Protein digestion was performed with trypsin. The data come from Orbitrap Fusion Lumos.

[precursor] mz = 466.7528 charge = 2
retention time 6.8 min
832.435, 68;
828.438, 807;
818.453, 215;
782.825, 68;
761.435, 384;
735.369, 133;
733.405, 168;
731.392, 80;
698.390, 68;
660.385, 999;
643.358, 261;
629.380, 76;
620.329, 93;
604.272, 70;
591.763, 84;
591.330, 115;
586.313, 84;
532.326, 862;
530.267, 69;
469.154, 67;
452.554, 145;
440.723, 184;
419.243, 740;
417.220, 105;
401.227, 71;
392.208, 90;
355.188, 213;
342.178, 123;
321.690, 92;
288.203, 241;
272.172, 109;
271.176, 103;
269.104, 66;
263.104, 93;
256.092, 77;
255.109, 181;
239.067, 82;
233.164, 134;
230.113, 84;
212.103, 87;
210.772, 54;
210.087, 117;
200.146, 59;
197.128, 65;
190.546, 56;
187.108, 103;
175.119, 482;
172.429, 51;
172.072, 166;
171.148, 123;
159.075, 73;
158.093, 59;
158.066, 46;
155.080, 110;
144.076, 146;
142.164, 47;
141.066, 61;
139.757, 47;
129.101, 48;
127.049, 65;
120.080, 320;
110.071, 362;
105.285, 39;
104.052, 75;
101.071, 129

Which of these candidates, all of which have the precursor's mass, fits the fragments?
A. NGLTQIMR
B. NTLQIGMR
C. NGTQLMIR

C fits best. b and y ions that find a matching peak: 5 for A, 2 for B and 8 for C.

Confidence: secure
Ions assigned: 101.071 [imm(Q)], 104.052 [imm(M)], 141.066 [int. GT-H2O], 144.076 [a2], 158.093 [y1-NH3], 159.075 [int. GT], 172.072 [b2], 175.119 [y1], 212.103 [int. TQ-H2O], 230.113 [int. TQ], 255.109 [b3-H2O], 256.092 [b3-NH3], 271.176 [y2-NH3], 288.203 [y2], 419.243 [y3], 532.326 [y4], 643.358 [y5-NH3], 660.385 [y5], 761.435 [y6], 818.453 [y7]